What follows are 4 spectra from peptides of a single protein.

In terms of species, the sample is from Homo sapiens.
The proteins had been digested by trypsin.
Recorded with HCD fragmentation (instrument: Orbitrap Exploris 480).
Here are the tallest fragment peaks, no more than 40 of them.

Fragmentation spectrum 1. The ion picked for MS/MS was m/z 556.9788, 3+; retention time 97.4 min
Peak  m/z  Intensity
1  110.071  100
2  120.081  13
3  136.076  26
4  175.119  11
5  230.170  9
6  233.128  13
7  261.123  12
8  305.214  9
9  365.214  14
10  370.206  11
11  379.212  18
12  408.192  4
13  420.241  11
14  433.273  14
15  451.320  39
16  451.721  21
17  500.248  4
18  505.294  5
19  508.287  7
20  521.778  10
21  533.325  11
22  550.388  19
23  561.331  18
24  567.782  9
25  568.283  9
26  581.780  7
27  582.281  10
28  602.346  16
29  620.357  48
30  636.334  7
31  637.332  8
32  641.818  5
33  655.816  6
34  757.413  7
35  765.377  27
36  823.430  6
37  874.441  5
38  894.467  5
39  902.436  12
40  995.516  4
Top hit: (+304.21)-QQLTASVEGYLR
P(correct): 99%
Ion assignments: 175.119 = y1, 508.287 = y4, 637.332 = y5, 823.430 = y7, 894.467 = y8, 995.516 = y9, 370.206 = y10^3+, 433.273 = b1, 561.331 = b2, 136.076 = imm Y, 305.214 = whole tag

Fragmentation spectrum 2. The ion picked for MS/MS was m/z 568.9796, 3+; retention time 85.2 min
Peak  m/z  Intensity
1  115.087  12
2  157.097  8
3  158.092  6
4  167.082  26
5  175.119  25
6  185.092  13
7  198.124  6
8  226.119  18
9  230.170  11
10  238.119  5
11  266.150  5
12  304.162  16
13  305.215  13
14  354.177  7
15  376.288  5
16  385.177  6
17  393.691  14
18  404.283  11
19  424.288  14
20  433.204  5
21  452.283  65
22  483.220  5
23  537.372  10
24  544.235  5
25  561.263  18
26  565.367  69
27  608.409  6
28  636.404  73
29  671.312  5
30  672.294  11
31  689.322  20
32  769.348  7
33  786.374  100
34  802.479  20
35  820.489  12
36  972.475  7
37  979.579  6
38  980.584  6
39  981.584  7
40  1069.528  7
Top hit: (+304.21)-FIAPSVPQQEER
P(correct): 99%
Ion assignments: 175.119 = y1, 304.162 = y2, 433.204 = y3, 561.263 = y4, 689.322 = y5, 786.374 = y6, 393.691 = y6^2+, 972.475 = y8, 1069.528 = y9, 452.283 = b1, 565.367 = b2, 636.404 = b3, 820.489 = b5, 158.092 = y1-NH3, 544.235 = y4-NH3, 671.312 = y5-H2O, 672.294 = y5-NH3, 769.348 = y6-NH3, 385.177 = y6-NH3^2+, 802.479 = b5-H2O, 424.288 = a1, 537.372 = a2, 608.409 = a3, 157.097 = internal-PS-CO, 167.082 = internal-PS-H2O, 185.092 = internal-PS, 198.124 = internal-PQ-CO, 226.119 = internal-PQ, 354.177 = internal-PQQ, 483.220 = internal-PQQE, 305.215 = whole tag

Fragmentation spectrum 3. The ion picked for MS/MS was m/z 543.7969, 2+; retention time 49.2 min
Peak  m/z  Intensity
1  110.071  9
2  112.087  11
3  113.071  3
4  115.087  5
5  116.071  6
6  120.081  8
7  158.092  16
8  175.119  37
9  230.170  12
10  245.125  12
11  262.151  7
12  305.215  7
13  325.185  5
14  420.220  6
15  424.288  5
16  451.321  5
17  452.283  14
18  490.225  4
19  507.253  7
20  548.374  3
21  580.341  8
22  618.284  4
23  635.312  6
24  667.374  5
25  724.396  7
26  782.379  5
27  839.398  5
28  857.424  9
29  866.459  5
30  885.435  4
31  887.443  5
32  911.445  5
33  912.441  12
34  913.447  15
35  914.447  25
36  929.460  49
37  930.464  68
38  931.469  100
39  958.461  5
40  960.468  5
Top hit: (+304.21)-FQSGTSR
P(correct): 99%
Ion assignments: 175.119 = y1, 262.151 = y2, 420.220 = y4, 507.253 = y5, 635.312 = y6, 452.283 = b1, 580.341 = b2, 667.374 = b3, 724.396 = b4, 158.092 = y1-NH3, 245.125 = y2-NH3, 490.225 = y5-NH3, 618.284 = y6-NH3, 424.288 = a1, 112.087 = imm R-NH3, 120.081 = imm F, 305.215 = whole tag

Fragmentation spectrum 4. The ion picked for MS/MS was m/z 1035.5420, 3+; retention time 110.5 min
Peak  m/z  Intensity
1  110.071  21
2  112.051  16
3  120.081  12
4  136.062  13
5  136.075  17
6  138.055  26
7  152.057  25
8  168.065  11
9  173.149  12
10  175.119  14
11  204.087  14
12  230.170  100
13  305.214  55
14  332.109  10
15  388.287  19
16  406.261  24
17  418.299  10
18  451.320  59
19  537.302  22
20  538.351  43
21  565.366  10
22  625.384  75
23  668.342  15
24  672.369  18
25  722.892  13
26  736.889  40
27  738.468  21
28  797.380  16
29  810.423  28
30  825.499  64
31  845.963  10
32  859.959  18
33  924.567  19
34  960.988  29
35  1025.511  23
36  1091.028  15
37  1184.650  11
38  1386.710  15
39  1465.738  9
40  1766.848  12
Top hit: (+304.21)-TMMEK(+304.21)NEFVSDEMVSLSSK(+304.21)
P(correct): 99%
Ion assignments: 451.320 = y1, 538.351 = y2, 625.384 = y3, 738.468 = y4, 825.499 = y5, 924.567 = y6, 1184.650 = y8, 1386.710 = y10, 406.261 = b1, 537.302 = b2, 668.342 = b3, 797.380 = b4, 672.369 = b6^2+, 736.889 = b7^2+, 810.423 = b8^2+, 859.959 = b9^2+, 960.988 = b11^2+, 1025.511 = b12^2+, 1091.028 = b13^2+, 332.109 = internal-SDE, 120.081 = imm F, 305.214 = whole tag

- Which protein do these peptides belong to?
  Coiled-coil domain-containing protein 141 (CCDC141, Q6ZP82).